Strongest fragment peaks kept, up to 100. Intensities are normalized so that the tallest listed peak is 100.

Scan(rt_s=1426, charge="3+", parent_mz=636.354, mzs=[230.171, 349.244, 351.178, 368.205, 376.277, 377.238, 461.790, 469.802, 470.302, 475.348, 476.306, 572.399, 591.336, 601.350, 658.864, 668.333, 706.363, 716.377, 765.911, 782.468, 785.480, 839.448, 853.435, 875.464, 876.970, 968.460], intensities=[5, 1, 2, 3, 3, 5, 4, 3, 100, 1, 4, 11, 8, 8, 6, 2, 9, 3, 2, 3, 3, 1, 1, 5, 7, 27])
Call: [TMT6plex]-FVN[Deamidated]DFDPNRPVK[TMT6plex]
ID confidence: confident
Mods: a TMT 6/10/11-plex tag on the N-terminus, deamidation on N3 and a TMT 6/10/11-plex tag on K12 | Formula: C82[13C]8H137N19[15N]2O24 | Bond coverage: 9 of 11 | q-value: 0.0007 | Protein: Pherophorin domain-containing protein (CHLRE_03g155300v5, A0A2K3DW03) | Location: 516-527 | Organism: Chlamydomonas reinhardtii
Fragment annotation: 230.171: tag ion, 349.244: a1, 368.205: internal PNR, 376.277: y1, 377.238: b1, 461.790: y6-NH3++, 470.302: y6++, 475.348: y2, 476.306: b2, 572.399: y3, 591.336: b3, 601.350: y8++, 658.864: y9++, 668.333: b9++, 706.363: b4, 716.377: y10++, 765.911: y11++, 853.435: b5, 968.460: b6

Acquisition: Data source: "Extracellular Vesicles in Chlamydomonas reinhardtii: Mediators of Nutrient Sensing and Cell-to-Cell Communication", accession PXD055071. Species sampled: Chlamydomonas reinhardtii. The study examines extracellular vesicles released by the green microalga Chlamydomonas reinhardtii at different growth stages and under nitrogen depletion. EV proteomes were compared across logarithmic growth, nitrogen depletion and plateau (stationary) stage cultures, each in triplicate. Sample conditions: material: extracellular vesicles from culture medium. The protease used was trypsin. MS/MS on Orbitrap Fusion, fragmentation by HCD.